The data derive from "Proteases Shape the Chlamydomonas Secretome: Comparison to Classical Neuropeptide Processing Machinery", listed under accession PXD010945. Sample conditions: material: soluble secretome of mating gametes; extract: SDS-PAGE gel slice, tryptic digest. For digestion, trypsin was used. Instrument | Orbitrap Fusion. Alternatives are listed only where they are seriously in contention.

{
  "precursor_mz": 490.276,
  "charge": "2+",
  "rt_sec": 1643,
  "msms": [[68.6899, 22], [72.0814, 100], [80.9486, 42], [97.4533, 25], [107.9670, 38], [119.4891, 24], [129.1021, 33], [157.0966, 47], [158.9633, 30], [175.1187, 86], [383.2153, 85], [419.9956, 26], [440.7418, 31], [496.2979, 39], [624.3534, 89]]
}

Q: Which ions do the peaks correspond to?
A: {"y1 +R": 175.1187, "y3 +AH": 383.2153, "y4 +L": 496.2979, "y5 +Q": 624.3534, "y8^2 +GAQ": 440.7418, "b2 +VG": 157.0966, "a2": 129.1021, "imm(V)": 72.0814}

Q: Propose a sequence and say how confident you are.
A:
  VGAQQLAHR - secure

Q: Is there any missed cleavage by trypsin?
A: No missed sites.

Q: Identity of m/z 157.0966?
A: The m/z 157.0966 peak is b2, meaning the first 2 residues (VG), charge 1+.